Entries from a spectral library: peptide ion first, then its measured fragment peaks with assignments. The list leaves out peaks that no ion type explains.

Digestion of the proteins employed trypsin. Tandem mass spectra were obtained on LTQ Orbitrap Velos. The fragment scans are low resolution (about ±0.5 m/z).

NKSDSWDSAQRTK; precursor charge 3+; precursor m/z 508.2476
m=214.95 i=0.49 "a2"
m=242.98 i=0.15 "b2"
m=345.67 i=0.13 "y6++"
m=403.15 i=0.12 "y7++"
m=496.29 i=0.90 "b9++ or y8++"
m=532.18 i=1.00 "y4 or b5"
m=690.24 i=0.19 "y6"
m=788.29 i=0.19 "y7-NH3"
Match confidence: confident